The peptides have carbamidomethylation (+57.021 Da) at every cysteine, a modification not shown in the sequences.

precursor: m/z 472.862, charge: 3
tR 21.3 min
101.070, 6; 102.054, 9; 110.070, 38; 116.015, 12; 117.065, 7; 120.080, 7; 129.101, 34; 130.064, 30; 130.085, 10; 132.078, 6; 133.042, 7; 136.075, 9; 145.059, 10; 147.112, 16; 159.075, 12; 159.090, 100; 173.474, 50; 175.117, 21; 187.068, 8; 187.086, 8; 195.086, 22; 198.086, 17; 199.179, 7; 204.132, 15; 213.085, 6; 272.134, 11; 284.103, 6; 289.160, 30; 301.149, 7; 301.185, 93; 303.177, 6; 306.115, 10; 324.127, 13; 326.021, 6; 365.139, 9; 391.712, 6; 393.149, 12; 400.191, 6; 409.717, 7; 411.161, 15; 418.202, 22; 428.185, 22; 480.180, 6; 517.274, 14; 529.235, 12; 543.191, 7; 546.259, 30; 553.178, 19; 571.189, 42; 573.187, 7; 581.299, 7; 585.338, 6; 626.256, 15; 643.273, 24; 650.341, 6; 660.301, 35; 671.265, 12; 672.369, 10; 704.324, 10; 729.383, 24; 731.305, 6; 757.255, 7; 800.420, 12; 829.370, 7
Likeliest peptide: HGESCWNQENR 0.99
Mods: only the fixed ones
Monoisotopic mass: 1415.5637 Da
Intensity explained: 48%
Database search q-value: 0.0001
Observed mass: 1415.564 Da
Residues the ladder does not order: H1-G2
Assignments: imm. Q (101.070) | imm. E (102.054) | imm. H (110.070) | imm. C(cam) (133.042) | internal-GE-CO (159.075) | imm. W (159.090) | y1 (175.117) | internal-GE (187.068) | b2 (195.086) | y2-NH3 (272.134) | y2 (289.160) | b3-H2O (306.115) | b3 (324.127) | b4-H2O (393.149) | y3-H2O (400.191) | b4 (411.161) | y3 (418.202) | y4-NH3 (529.235) | a5 (543.191) | y4 (546.259) | b5-H2O (553.178) | b5 (571.189) | y5-NH3 (643.273) | y5 (660.301)

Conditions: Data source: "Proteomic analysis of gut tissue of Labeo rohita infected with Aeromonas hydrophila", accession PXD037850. Derived from Labeo rohita. Sample conditions: material: intestine tissue; treatment: vehicle (PBS injection); time: 48 hours post infection. Protease used: trypsin. Fragmentation was carried out by HCD, with Orbitrap Fusion as the instrument.